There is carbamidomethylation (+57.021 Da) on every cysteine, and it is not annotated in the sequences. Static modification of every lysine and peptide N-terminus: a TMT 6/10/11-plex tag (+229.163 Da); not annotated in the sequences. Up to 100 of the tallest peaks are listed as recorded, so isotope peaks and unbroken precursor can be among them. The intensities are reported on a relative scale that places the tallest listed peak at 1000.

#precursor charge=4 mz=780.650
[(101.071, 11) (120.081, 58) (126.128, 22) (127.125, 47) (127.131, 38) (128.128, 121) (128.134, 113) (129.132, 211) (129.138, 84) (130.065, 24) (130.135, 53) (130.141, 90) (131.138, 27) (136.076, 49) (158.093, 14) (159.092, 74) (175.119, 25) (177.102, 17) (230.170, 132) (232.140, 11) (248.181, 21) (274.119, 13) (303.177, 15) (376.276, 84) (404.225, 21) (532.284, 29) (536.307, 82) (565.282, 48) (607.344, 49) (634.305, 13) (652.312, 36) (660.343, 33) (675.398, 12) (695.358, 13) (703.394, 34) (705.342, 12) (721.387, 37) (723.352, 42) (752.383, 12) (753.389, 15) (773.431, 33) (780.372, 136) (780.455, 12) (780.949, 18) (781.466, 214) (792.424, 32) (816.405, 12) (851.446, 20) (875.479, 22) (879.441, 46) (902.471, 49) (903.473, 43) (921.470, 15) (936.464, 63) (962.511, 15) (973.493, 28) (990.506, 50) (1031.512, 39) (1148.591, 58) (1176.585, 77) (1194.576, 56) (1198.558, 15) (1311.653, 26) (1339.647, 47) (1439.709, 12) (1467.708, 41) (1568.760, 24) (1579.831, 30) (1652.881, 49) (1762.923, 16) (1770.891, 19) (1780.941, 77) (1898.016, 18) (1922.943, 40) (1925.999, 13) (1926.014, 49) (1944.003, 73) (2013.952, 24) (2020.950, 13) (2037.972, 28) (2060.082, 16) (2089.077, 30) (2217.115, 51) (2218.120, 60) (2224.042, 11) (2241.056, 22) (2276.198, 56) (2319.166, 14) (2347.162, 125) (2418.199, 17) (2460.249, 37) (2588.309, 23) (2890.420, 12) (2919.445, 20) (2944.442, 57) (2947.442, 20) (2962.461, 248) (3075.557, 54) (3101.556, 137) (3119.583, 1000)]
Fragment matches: 101.071 immonium Q; 126.128 reporter; 127.125 reporter; 127.131 reporter; 128.128 reporter; 128.134 reporter; 129.132 reporter; 129.138 reporter; 130.135 reporter; 130.141 reporter; 131.138 reporter; 136.076 immonium Y; 158.093 y1-NH3; 159.092 immonium W; 175.119 y1; 230.170 tag ion; 232.140 y2; 303.177 y3; 404.225 y4; 532.284 y5; 660.343 y6; 675.398 a4; 703.394 b4; 773.431 y7; 902.471 y8; 903.473 y8 13C; 962.511 a7; 990.506 b7; 1031.512 y9; 1148.591 a8; 1176.585 b8; 1194.576 y10; 1311.653 a9; 1339.647 b9; 1439.709 a10; 1467.708 b10; 1568.760 b11; 1652.881 y12; 1762.923 y13-H2O; 1780.941 y13; 1898.016 a12; 1925.999 y14-H2O; 1926.014 b12; 1944.003 y14; 2089.077 b13; 2217.115 y16; 2218.120 y16 13C; 2319.166 a15; 2347.162 b15; 2460.249 b16; 2588.309 b17; 3119.583 precursor
Peptide matches:
1. SRTEAESWYQTKYEELQQTAGR [0.99]
Modifications: only the fixed ones; Theoretical neutral mass: 3118.5725 Da; Protein: Keratin, type II cytoskeletal 5 (KRT5, P13647); Location: 353-374; Precursor neutral mass: 3118.571 Da; Order not shown by the fragments: S1-E4, A5-E6

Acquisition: The sample under study is from Homo sapiens. The sample: material: esophageal biopsy; multiplexed: Barrett's esophagus, paired adjacent normal and non-Barrett's control biopsies. The sample was digested using trypsin. Instrument: Q Exactive HF-X. Fragment m/z values are singly charged equivalents where a charge could be assigned, and as recorded otherwise.